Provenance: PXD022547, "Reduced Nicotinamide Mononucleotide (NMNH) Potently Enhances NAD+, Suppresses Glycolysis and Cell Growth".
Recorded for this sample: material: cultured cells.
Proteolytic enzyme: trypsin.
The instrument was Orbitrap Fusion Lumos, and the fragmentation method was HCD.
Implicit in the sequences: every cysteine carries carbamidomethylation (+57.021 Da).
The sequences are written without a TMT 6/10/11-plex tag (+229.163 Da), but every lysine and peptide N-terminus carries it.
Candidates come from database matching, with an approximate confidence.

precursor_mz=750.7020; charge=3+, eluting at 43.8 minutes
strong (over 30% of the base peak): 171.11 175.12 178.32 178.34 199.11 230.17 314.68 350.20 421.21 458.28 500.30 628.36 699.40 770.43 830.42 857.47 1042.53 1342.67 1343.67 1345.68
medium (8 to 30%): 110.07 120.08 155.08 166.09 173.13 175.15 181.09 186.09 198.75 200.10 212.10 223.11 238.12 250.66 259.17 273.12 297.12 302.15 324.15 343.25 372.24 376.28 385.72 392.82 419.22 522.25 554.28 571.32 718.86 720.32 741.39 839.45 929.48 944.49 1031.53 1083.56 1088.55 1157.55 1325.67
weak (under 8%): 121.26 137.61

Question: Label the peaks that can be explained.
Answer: 421.21 = y4, 230.17 = whole tag, 699.40 = b5, 628.36 = b4, 770.43 = b6, 500.30 = b3, 857.47 = b7, 944.49 = b8, 166.09 = y1, 522.25 = y5, 1088.55 = b10, 223.11 = y2, 1031.53 = b9, 372.24 = b2, 120.08 = Imm-F, 324.15 = y3, 839.45 = b7-H2O, 273.12 = internal SGQ

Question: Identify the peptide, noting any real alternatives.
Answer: AAQQAASSSGQGQQAQTPTGF
Match confidence: 0.99